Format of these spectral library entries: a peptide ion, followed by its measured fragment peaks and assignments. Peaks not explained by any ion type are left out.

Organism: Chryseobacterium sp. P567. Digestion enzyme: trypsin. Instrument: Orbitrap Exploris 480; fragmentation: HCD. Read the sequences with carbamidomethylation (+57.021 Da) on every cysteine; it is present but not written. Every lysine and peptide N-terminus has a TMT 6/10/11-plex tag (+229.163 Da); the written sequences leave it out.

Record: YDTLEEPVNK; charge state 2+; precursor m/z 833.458
230.170 99 whole tag
311.171 2 internal PVN
365.238 13 a(1)
376.276 29 y(1)
393.233 21 b(1)
473.291 3 y(2)-NH3
490.318 35 y(2)
508.260 71 b(2)
581.314 7 a(3)
589.385 5 y(3)
591.301 2 b(3)-H2O
609.308 30 b(3)
669.415 3 y(4)-NH3
686.439 100 y(4)
694.396 9 a(4)
704.381 3 b(4)-H2O
722.391 27 b(4)
797.471 9 y(5)-H2O
815.482 26 y(5)
823.437 9 a(5)
824.452 24 prec-H2O++
851.433 49 b(5)
926.513 3 y(6)-H2O
944.524 22 y(6)
952.481 14 a(6)
962.466 3 b(6)-H2O
980.476 74 b(6)
1057.608 13 y(7)
1077.529 8 b(7)
1148.599 4 a(8)
1158.656 27 y(8)
1176.596 13 b(8)
1256.658 3 y(9)-NH3
1273.683 16 y(9)
1290.643 9 b(9)
Confidence: 0.99

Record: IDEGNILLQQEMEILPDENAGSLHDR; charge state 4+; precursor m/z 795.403
175.119 16 y(1)
213.087 9 internal PD
215.139 6 internal EI-CO
230.170 17 whole tag
233.095 6 internal EM-CO
240.098 13 internal QE-H2O
242.150 11 internal LQ
243.134 7 internal EI
257.124 12 internal QQ
258.109 8 internal QE
261.090 28 internal EM
342.129 6 internal PDE
343.254 7 b(1)
372.123 10 internal EME-H2O
374.174 12 internal MEI
390.133 10 internal EME
427.204 7 y(3)
458.281 9 b(2)
518.191 5 internal QEME
587.323 7 b(3)
597.266 5 y(11)-NH3++
605.776 32 y(11)++
644.346 10 b(4)
662.313 7 y(12)++
684.343 16 y(6)
730.391 7 a(5)
755.378 11 y(7)
758.387 100 b(5)
843.477 15 a(6)
869.418 12 y(8)
871.471 78 b(6)
984.555 49 b(7)
998.463 16 y(9)
1097.639 22 b(8)
1113.488 11 y(10)
1193.526 5 y(11)-NH3
1210.544 100 y(11)
1225.696 7 b(9)
1323.626 20 y(12)
Confidence: 0.99